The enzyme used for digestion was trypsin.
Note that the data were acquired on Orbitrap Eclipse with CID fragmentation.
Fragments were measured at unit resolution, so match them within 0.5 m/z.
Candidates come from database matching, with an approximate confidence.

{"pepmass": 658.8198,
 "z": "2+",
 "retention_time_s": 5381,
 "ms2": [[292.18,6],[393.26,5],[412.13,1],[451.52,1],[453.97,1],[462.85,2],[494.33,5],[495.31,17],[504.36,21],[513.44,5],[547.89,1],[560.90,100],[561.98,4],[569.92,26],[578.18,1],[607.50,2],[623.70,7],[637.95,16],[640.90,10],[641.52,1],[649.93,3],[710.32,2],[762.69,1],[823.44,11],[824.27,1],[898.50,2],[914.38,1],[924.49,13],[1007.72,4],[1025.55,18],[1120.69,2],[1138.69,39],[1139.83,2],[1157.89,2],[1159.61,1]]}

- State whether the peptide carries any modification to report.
  Yes, the peptide is modified: a TMTpro tag on the N-terminus, carbamidomethylation on C2 and carbamidomethylation on C8.

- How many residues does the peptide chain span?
  The peptide is 8 residues long.

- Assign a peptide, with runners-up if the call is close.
  (+304.21)-NC(+57.02)MLTTLC(+57.02)
Assignment confidence: 0.99
Not ruled out: -

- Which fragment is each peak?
  y2 (292.18); y3 (393.26); y4 (494.33); precursor-H2O^2 (649.93); b3 (710.32); b4 (823.44); b4 iso1 (824.27); b5 (924.49); b6-H2O (1007.72); b6 (1025.55); b7-H2O (1120.69); b7 (1138.69); b7 iso1 (1139.83)